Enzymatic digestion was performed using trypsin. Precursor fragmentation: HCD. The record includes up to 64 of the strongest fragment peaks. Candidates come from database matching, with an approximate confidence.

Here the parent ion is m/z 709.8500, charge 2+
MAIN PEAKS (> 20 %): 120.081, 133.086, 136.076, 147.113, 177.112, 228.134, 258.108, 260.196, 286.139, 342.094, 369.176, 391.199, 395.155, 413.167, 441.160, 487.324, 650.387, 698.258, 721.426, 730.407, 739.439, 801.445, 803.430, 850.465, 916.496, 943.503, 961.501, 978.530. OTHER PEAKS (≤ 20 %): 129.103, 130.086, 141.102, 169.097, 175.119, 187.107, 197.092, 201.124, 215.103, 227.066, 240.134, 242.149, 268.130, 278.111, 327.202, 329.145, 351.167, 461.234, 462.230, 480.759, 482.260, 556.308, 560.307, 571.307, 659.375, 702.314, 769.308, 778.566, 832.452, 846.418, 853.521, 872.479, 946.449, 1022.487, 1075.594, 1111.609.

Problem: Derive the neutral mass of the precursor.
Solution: 1417.685 Da, i.e. (m/z − 1.00728) × 2.

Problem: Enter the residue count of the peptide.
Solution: It has 12 residues.

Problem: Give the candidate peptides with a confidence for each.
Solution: (-17.03)-QDDVQEAYNLIK, 0.99

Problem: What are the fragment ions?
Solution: 147.113 is y1 +K | 260.196 is y2 +I | 487.324 is y4 +NL | 650.387 is y5 +Y | 721.426 is y6 +A | 850.465 is y7 +E | 978.530 is y8 +Q | 227.066 is b2 +(-17.03)-QD | 342.094 is b3 +D | 441.160 is b4 +V | 698.258 is b6 +QE | 769.308 is b7 +A | 129.103 is y1-H2O | 130.086 is y1-NH3 | 832.452 is y7-H2O | 961.501 is y8-NH3 | 480.759 is y8-H2O++ | 413.167 is a4 | 187.107 is int DV-CO | 215.103 is int DV | 228.134 is int VQ | 258.108 is int QE | 278.111 is int YN | 329.145 is int QEA | 391.199 is int YNL | 136.076 is immonium Y

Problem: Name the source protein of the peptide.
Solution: Intraflagellar transport protein 56 (IFT56, A0AVF1), residues 298 to 309.

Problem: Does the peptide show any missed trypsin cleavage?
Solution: Count: 0.

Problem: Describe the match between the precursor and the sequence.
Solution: The error is +9.1 ppm relative to the theoretical m/z of 709.8435.

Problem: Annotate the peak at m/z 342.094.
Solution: The peak at m/z 342.094 is assigned to b3, which represents the first 3 residues (QDD), charge 1+.